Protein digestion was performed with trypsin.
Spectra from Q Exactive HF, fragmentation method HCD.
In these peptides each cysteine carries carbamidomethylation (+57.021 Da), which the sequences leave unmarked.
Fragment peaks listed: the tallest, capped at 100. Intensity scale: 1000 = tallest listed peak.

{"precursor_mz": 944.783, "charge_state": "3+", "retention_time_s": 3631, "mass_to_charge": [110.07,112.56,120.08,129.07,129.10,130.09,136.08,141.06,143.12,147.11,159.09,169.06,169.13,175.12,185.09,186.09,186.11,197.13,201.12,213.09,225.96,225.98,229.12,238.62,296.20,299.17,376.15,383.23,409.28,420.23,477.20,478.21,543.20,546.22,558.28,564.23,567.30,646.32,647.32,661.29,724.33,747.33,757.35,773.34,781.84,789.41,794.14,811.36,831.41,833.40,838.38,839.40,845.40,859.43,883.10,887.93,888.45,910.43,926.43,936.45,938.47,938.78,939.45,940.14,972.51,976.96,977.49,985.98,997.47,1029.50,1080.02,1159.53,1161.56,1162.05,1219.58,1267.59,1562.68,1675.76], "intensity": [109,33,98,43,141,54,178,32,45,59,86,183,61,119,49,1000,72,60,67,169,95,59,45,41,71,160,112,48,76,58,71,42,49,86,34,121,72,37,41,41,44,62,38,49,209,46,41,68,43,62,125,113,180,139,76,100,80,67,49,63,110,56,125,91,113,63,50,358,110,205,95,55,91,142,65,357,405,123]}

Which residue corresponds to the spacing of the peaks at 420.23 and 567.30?
The two peaks differ by 147.07; this matches phenylalanine (F), residue mass 147.07.

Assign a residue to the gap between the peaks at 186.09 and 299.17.
The two peaks differ by 113.08; this matches leucine or isoleucine (L/I), residue mass 113.08.

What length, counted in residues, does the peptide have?
Residue count: 25.

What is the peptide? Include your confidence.
GQLPDYTSPVVLPDDHTSVEDFCLK - 0.99

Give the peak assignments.
mz,ion
147.11,y1
420.23,y3
567.30,y4
811.36,y6
910.43,y7
997.47,y8
1562.68,y13
781.84,y13++
1675.76,y14
838.38,y14++
887.93,y15++
985.98,y17++
1029.50,y18++
1080.02,y19++
1161.56,y20++
1267.59,y22++
845.40,y22+++
186.09,b2
299.17,b3
129.10,y1-H2O
130.09,y1-NH3
773.34,y13-NH3++
976.96,y17-H2O++
169.06,b2-NH3
757.35,b7-H2O
938.78,precursor-H2O+++
169.13,internal PV-CO
185.09,internal SP
197.13,internal PV
201.12,internal VE-CO
213.09,internal PD
229.12,internal VE
296.20,internal PVV
376.15,internal PDY
383.23,internal SPVV
409.28,internal PVVL
477.20,internal PDYT
564.23,internal PDYTS
110.07,Imm-H
120.08,Imm-F
136.08,Imm-Y
1162.05,y20++ iso1